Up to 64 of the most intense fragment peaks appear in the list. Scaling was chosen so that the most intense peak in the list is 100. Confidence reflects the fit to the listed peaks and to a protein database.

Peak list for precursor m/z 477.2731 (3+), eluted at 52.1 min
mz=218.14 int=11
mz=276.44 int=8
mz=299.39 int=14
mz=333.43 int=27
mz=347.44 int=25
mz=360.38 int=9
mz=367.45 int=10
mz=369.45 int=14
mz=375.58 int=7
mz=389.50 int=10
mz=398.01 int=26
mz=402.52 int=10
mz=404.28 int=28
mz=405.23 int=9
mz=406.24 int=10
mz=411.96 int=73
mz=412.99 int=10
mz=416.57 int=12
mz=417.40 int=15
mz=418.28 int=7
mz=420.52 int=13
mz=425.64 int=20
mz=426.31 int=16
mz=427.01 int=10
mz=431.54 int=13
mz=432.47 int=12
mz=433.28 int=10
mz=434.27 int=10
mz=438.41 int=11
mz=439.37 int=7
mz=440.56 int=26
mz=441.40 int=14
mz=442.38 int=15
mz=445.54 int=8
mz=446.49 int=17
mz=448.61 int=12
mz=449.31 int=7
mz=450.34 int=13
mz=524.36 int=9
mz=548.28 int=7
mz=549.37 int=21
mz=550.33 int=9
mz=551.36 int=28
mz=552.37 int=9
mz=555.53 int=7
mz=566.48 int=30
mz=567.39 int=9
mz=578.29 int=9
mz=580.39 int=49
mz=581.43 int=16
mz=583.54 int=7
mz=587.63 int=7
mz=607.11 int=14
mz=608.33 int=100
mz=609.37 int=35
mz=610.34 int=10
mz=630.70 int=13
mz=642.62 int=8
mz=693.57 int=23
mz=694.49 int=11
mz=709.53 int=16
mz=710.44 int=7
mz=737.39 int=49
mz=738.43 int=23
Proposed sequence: (cam)-IKPLAIEGFGEAK
Probability: 0.70
Competing matches: IK(cam)PLAIEGFGEAK - 0.10; other - 0.20
Fragment ions (top candidate): 218.14 is y2; 276.44 is y5²⁺; 347.44 is b6²⁺; 369.45 is y7²⁺; 404.28 is y4; 405.23 is y4 isotope; 411.96 is b7²⁺; 440.56 is b8²⁺; 551.36 is y5; 552.37 is y5 isotope; 566.48 is y11²⁺; 580.39 is b5; 581.43 is b5 isotope; 607.11 is b11²⁺; 608.33 is y6; 609.37 is y6 isotope; 630.70 is y12²⁺; 642.62 is b12²⁺; 693.57 is b6; 694.49 is b6 isotope; 737.39 is y7; 738.43 is y7 isotope

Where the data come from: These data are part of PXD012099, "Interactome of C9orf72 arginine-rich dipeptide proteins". Origin (species): Drosophila melanogaster. Conditions of this sample: material: brain (adult neurons); genotype: elavGS-driven polyPR (90-100 repeats) with GSTAP tag; treatment: bait: polyPR; extract: tandem affinity purification (GSTAP). Protease: trypsin. Which instrument and fragmentation? LTQ Orbitrap Velos and CID. MS2 resolution: low (0.5 m/z tolerance).